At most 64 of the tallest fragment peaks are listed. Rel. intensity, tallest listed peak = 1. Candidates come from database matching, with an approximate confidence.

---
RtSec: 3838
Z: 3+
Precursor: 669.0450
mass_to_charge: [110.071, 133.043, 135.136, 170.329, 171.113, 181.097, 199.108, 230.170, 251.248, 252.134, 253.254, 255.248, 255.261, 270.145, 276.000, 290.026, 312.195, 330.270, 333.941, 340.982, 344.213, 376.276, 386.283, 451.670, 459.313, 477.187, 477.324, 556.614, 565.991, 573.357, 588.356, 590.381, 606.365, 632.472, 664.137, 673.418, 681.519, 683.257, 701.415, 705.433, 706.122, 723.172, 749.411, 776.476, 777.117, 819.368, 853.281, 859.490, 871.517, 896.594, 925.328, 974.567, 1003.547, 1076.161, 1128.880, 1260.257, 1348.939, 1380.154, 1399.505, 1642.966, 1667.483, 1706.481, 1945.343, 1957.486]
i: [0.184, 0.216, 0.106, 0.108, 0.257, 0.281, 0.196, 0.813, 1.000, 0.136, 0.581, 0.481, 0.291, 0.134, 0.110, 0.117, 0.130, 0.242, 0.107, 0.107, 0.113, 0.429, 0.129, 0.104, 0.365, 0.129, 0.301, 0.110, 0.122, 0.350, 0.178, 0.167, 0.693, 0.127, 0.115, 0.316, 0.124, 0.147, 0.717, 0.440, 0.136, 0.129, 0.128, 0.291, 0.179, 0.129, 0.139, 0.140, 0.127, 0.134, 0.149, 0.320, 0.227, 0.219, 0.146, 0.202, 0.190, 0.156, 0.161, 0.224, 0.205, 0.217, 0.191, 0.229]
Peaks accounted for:
  133.043 imm(C(cam))
  230.170 tag ion
  252.134 internal-PTA-H2O
  270.145 internal-PTA
  330.270 a1
  344.213 y4-H2O++
  376.276 y1
  459.313 b2
  477.324 y2
  573.357 b3
  588.356 y3-H2O
  606.365 y3
  673.418 a4
  701.415 b4
  705.433 y4
  776.476 y5
  871.517 b6
  974.567 y7
Best match: K[TMT6plex]TNQIGC[Carbamidomethyl]PTAVETK[TMT6plex], probability 99%
Formula: C80[13C]8H151N21[15N]2O27S | Monoisotopic mass: 2004.1080 Da | Mass error: +2.6 ppm | Matched intensity: 41% | Cleavages seen: 10 of 13 | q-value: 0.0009 | Source protein: Transforming growth factor-beta-induced protein (MGAL_10B071309, A0A8B6C1U1) | Position in protein: 174-187 | Taxon: Mytilus galloprovincialis | Precursor neutral mass: 2004.113 Da

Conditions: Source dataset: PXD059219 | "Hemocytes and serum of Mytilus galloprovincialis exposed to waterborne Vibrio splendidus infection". Sample origin: Mytilus galloprovincialis. The enzyme used for digestion was trypsin. The mass spectrometer used for acquisition was LTQ Orbitrap Elite.